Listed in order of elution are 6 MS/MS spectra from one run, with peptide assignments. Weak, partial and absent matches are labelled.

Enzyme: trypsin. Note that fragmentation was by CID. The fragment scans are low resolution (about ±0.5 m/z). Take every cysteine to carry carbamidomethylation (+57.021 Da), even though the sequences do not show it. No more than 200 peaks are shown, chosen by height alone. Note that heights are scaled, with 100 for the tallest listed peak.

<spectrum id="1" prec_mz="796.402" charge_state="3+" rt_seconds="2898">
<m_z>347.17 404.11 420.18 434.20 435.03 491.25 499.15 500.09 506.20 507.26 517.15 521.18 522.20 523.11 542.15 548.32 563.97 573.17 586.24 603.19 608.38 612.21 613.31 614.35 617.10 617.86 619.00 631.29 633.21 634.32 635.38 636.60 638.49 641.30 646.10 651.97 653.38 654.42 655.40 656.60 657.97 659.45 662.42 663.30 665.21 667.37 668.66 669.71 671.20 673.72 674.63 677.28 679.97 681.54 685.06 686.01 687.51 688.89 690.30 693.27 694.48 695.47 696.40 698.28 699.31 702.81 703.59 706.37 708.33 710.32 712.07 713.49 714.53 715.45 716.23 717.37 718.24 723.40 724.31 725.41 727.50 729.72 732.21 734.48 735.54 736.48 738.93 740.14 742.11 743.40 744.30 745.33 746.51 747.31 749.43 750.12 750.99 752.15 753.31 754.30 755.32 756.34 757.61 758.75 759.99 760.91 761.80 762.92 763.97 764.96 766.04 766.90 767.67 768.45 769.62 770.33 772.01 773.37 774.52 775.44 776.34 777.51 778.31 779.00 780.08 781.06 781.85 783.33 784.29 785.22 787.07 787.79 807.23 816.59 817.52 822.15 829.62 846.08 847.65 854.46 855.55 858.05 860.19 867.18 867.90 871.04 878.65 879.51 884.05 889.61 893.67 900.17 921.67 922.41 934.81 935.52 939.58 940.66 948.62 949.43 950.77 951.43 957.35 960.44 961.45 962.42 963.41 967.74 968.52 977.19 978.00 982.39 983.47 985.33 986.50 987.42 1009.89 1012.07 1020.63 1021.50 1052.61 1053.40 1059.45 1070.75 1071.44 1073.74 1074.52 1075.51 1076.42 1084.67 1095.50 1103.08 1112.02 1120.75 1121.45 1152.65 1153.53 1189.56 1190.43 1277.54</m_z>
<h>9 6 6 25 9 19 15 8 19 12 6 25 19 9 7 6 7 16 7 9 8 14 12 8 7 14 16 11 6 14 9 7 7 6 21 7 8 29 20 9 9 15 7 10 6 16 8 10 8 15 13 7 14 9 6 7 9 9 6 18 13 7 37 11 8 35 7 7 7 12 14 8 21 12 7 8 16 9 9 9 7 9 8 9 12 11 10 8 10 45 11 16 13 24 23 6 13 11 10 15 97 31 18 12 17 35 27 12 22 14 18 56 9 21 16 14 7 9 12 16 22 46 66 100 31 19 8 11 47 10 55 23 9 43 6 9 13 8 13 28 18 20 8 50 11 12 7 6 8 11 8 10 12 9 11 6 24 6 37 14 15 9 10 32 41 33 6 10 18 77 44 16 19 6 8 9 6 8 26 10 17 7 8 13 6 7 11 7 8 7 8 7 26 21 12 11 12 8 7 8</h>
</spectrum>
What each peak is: y4 434.20, y5 491.25, y6 654.42, y7 755.32, y8 854.46, y9 982.39, y10 1095.50, y11 1152.65, y12++ 641.30, y14++ 749.43, y16++ 847.65, b8 693.27, b13++ 617.86, b15++ 702.81, b16++ 766.90, b17++ 816.59, b18++ 867.18, b19++ 948.62, b20++ 977.19, b21++ 1020.63, b23++ 1120.75, y3 or b8++ 347.17, y4 13C 435.03, y7 13C 756.34, y8 13C 855.55
Rank 1: VDHGAAAAPVSEEGLQVTYGSTVK selected as M+1
Probability correct: 99%
Mods: none; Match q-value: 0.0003; Residues whose order the peaks leave open: V1-A8, P9-V10, S11-E12, T22-V23

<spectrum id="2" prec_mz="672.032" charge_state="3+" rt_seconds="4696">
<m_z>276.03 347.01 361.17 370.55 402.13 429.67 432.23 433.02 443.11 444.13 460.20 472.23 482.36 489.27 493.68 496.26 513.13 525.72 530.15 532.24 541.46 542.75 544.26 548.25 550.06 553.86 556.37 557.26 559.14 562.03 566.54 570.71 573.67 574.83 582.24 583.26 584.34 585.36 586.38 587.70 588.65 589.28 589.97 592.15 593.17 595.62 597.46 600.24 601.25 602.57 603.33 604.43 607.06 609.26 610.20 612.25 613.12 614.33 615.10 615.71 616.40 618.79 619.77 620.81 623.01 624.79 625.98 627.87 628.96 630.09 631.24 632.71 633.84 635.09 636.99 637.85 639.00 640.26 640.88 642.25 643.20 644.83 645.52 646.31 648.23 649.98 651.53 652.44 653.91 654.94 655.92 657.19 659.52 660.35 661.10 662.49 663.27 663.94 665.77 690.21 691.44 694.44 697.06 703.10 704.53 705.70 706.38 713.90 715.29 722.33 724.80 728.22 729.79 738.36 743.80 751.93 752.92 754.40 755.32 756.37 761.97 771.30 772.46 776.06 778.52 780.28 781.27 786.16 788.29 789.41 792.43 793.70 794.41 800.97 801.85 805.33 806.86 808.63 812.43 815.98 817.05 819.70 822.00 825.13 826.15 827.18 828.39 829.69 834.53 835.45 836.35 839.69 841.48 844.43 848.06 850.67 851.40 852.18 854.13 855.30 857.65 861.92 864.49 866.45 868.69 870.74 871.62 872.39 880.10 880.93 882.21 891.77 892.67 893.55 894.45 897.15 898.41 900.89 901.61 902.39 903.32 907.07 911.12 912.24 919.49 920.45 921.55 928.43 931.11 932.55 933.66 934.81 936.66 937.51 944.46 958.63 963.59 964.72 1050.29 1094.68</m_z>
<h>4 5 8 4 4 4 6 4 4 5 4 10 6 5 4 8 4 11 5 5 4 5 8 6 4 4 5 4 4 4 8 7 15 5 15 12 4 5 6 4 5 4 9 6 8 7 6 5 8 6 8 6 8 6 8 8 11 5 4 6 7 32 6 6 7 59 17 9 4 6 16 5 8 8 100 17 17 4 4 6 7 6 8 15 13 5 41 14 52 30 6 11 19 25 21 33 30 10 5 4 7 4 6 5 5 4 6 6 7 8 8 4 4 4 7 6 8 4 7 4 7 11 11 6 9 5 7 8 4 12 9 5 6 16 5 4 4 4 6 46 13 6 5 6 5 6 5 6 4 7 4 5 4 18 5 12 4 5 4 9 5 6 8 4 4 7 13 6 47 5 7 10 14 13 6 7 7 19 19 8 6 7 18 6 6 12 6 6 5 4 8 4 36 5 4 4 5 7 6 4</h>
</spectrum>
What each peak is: y4 489.27, y5 603.33, y7 805.33, y9++ 525.72, y10++ 582.24, y11++ 646.31, y14++ 800.97, y15++ 844.43, y16++ 900.89, b7 722.33, b8 850.67, b9 963.59, b10 1094.68, b12++ 662.49, y4-NH3 472.23, b17-H2O++ 911.12
Rank 1: VLLSPVLQLMNDSNQSVR selected as M+1
Probability correct: 60%

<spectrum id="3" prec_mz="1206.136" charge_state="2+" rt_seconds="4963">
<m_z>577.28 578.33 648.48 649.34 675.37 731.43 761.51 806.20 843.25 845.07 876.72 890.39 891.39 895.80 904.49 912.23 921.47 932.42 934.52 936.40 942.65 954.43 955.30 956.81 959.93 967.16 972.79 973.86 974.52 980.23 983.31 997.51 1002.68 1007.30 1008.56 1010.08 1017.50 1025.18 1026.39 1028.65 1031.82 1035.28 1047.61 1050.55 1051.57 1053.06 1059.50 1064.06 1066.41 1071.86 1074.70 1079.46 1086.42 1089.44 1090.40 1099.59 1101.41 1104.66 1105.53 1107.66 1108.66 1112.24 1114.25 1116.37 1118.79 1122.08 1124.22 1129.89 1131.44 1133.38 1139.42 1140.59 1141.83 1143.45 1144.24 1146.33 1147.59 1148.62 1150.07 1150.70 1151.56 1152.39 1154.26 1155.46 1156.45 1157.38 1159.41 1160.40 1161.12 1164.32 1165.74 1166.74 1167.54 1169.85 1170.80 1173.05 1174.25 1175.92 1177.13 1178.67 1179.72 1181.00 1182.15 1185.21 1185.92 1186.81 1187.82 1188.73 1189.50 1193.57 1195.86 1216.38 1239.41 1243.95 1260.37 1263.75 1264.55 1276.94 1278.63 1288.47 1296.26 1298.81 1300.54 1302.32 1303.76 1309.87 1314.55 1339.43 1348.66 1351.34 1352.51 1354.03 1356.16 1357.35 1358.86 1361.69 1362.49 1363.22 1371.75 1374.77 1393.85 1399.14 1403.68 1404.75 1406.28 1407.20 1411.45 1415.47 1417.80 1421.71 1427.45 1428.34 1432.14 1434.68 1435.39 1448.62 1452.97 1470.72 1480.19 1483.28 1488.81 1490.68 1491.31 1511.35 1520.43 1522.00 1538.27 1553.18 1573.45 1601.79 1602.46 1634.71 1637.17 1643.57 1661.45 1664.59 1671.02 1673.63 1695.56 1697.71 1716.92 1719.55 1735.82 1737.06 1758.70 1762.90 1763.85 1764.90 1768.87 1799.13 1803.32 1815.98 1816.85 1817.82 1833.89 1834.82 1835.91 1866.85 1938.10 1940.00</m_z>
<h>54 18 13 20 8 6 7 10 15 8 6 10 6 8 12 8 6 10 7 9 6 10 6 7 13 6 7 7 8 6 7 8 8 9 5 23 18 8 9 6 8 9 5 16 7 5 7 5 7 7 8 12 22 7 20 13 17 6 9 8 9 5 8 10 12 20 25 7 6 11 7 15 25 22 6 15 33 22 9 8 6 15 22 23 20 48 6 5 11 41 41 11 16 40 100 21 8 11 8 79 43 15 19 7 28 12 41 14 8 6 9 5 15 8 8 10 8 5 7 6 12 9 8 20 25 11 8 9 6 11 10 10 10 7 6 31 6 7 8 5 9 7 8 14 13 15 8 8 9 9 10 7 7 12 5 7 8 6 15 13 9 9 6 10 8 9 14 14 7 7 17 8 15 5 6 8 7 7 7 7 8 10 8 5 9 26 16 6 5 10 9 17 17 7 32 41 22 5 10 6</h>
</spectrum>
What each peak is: y5 577.28, y6 648.48, y7 761.51, y8 890.39, y11 1147.59, y13 1303.76, y15 1488.81, b10 1050.55, b11 1107.66, b15 1421.71, b18 1762.90, b19 1833.89, y15-H2O 1470.72, b9-H2O 904.49, b11-H2O 1089.44, b15-H2O 1403.68, b19-H2O 1815.98, y5 13C 578.33, y8 13C 891.39, b10 13C 1051.57, y11 13C 1148.62, b18 13C 1763.85, b19 13C 1834.82
Rank 1: VGGFIAETFQGVGGTVELAPGYLK selected as M+1
Probability correct: 80%

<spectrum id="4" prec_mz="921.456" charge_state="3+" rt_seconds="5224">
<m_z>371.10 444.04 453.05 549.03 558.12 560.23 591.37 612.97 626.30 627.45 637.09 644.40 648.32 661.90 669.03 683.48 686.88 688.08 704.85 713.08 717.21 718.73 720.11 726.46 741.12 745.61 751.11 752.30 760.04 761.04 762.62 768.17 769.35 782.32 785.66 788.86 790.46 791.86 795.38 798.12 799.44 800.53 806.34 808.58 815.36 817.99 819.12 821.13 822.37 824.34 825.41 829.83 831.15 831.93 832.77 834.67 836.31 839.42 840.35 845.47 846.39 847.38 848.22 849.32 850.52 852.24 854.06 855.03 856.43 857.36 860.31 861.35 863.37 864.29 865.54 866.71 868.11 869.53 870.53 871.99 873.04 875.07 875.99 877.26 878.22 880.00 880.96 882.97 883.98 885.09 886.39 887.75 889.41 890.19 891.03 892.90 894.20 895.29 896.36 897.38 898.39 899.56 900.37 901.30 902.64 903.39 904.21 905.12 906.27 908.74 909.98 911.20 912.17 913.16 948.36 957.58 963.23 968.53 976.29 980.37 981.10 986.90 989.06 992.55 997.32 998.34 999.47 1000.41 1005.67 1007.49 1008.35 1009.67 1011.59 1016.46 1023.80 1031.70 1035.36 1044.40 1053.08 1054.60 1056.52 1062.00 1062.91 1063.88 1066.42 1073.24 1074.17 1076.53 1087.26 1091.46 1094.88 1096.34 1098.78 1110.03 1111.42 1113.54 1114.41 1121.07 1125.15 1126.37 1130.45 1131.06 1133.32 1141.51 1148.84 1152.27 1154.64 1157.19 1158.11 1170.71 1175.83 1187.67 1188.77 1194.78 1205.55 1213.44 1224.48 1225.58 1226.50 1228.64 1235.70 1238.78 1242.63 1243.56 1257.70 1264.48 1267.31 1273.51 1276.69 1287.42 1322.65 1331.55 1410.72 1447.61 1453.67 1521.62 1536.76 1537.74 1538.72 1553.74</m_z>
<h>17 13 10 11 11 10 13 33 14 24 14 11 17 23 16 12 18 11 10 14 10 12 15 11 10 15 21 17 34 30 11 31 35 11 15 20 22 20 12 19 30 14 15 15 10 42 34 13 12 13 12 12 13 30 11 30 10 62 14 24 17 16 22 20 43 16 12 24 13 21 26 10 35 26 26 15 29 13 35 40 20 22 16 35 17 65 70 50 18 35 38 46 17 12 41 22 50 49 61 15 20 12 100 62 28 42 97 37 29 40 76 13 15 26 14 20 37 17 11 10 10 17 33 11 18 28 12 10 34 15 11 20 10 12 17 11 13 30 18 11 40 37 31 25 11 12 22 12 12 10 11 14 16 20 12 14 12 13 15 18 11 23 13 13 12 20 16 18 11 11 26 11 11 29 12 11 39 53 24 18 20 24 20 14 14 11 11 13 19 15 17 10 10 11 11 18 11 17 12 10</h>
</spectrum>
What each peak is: y12 1224.48, y14++ 720.11, y15 1537.74, y19++ 968.53, b13 1322.65, b13++ 661.90, b15 1536.76, b23++ 1125.15, b15-H2O++ 760.04, y7 or y15++ 769.35, y15 13C 1538.72
Rank 1: FTLSSTMGPGFPVTIPSLSAAADDYSK selected as M+2
Probability correct: 75%

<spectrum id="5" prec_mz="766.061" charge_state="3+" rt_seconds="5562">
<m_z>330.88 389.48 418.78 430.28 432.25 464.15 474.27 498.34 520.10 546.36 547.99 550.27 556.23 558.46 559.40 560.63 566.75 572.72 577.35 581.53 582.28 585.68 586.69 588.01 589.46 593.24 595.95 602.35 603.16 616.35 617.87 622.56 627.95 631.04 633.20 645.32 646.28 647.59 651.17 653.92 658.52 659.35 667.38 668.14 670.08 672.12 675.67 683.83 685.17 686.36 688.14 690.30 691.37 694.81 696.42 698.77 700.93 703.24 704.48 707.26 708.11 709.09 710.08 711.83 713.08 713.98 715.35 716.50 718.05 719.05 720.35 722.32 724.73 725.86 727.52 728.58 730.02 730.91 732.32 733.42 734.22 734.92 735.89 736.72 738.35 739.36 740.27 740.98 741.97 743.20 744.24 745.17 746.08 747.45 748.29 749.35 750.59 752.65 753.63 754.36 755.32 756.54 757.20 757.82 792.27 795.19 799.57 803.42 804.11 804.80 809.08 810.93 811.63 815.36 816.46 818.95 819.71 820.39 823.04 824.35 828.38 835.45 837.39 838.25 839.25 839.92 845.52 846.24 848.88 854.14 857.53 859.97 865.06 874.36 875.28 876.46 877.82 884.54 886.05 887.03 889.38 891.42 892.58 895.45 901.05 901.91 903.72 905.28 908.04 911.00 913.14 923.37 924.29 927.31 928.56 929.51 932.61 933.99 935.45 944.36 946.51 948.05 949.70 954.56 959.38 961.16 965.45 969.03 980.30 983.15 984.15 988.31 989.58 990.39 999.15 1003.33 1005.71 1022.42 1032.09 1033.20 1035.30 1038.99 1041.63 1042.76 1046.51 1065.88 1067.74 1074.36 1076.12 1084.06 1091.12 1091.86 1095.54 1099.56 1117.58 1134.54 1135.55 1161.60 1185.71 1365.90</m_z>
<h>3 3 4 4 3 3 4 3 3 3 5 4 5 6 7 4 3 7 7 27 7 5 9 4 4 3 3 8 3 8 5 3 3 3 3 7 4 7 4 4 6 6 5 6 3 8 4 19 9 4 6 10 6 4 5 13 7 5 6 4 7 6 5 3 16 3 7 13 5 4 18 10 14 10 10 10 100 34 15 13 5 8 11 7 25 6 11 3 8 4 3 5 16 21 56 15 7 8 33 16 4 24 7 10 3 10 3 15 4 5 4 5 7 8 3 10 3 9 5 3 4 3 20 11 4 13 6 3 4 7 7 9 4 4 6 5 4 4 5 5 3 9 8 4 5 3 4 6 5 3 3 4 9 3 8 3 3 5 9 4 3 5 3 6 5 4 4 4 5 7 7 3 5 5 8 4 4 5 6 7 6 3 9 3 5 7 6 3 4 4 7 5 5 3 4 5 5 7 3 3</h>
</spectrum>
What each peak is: y5 577.35, y10 1161.60, y10++ 581.53, y13++ 730.02, y18++ 1041.63, b7 837.39, b10 1134.54, b15++ 859.97, b7-NH3 820.39, y6 or b6 690.30, b7 13C 838.25
Rank 1: VNFDITFPSIPCTLLSVDTR selected as M+1
Probability correct: 70%

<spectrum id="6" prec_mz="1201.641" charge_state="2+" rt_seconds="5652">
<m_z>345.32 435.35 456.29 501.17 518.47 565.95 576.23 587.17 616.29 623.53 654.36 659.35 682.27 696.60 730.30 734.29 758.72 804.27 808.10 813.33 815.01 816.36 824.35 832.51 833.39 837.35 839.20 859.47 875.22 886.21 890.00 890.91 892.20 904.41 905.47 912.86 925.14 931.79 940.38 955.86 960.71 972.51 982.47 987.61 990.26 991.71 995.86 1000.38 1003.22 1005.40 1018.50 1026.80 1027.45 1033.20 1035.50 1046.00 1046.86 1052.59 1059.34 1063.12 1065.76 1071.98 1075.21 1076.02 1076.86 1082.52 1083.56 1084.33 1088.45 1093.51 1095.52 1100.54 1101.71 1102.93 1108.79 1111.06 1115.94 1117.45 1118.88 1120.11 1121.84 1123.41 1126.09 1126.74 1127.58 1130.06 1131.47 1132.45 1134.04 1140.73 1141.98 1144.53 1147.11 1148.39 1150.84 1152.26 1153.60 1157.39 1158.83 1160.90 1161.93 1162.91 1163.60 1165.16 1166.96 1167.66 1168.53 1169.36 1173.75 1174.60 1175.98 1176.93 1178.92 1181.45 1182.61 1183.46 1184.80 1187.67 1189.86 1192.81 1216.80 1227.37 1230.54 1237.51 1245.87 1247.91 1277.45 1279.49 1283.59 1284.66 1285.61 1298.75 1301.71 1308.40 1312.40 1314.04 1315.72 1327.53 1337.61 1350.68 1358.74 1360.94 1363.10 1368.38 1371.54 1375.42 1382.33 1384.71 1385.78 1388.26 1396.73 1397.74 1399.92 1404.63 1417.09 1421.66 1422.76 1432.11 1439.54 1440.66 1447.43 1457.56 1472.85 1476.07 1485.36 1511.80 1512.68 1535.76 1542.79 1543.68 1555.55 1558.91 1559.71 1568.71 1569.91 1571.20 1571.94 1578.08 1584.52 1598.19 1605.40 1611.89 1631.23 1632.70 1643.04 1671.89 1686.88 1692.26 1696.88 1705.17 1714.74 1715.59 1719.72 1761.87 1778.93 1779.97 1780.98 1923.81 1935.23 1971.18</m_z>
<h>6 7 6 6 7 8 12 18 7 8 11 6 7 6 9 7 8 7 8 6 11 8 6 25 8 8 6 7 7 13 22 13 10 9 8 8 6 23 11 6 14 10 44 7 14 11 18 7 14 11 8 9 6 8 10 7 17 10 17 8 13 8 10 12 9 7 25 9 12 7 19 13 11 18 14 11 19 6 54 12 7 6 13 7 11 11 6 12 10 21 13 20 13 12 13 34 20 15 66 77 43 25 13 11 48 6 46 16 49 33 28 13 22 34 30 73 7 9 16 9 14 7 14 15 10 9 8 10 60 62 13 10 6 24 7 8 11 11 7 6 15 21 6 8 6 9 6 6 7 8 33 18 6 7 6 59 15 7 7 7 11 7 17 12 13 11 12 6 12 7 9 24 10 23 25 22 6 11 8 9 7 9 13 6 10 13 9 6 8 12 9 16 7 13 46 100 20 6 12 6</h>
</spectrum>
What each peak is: y6 730.30, y7 859.47, y8 972.51, y11 1283.59, y12 1396.73, y13 1511.80, y14 1568.71, y16 1778.93, y19++ 1065.76, b4 435.35, b10 1005.40, b15 1542.79, b16 1671.89, y4-NH3 501.17, b10-H2O 987.61, b11-H2O 1100.54, b11-H2O 13C 1101.71, y12 13C 1397.74, y13 13C 1512.68, b15 13C 1543.68, y14 13C 1569.91
Rank 1: ATVYSTPIGDLPVDLEVIEELK selected as M+1
Probability correct: 90%
Mods: none; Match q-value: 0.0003; Residues whose order the peaks leave open: A1-V3, S5-T6, P7-I8, P12-D14, V17-K22